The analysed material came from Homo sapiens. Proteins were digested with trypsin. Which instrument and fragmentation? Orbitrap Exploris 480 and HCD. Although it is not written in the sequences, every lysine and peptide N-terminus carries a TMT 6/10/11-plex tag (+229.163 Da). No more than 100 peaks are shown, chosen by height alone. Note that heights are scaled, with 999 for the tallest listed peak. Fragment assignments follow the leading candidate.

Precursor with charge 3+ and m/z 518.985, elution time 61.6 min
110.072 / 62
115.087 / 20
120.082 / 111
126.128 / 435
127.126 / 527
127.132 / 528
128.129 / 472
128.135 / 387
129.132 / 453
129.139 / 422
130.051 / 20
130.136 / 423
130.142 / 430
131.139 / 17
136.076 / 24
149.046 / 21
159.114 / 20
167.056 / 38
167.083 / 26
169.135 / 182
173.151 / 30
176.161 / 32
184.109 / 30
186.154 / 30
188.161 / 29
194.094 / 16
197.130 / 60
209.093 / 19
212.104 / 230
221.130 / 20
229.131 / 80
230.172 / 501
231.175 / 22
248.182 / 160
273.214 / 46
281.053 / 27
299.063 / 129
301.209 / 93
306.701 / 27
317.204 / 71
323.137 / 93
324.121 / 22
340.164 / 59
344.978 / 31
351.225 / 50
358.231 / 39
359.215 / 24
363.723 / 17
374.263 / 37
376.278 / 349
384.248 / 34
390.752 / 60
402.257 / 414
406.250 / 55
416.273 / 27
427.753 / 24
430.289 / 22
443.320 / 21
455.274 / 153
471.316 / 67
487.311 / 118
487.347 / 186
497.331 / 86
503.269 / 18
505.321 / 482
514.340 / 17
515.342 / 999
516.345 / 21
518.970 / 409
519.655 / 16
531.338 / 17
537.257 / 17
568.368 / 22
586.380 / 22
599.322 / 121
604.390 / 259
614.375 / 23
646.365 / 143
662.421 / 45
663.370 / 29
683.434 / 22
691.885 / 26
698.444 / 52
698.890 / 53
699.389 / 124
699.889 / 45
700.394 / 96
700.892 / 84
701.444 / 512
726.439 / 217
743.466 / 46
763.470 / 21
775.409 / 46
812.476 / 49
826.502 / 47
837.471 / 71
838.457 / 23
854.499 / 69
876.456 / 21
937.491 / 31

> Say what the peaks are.
126.128 = reporter ion, 127.126 = reporter ion, 127.132 = reporter ion, 128.129 = reporter ion, 128.135 = reporter ion, 129.132 = reporter ion, 129.139 = reporter ion, 130.136 = reporter ion, 130.142 = reporter ion, 131.139 = reporter ion, 169.135 = internal-PV-CO, 184.109 = internal-PN-CO, 197.130 = internal-PV, 212.104 = internal-PN, 230.172 = tag ion, 231.175 = tag ion iso1, 273.214 = a(1), 301.209 = b(1), 340.164 = internal-PNQ, 351.225 = y(4) 2+, 374.263 = a(2), 376.278 = y(1), 384.248 = b(2)-H2O, 402.257 = b(2), 406.250 = y(5)-H2O 2+, 487.311 = y(2)-H2O, 487.347 = a(3), 497.331 = b(3)-H2O, 505.321 = y(2), 515.342 = b(3), 516.345 = b(3) iso1, 586.380 = y(3)-H2O, 604.390 = y(3), 683.434 = y(4)-H2O, 698.444 = a(5), 701.444 = y(4), 726.439 = b(5), 812.476 = y(5)-NH3, 826.502 = a(6), 837.471 = b(6)-NH3, 854.499 = b(6)

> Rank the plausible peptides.
ATLPNQPVEK [99%]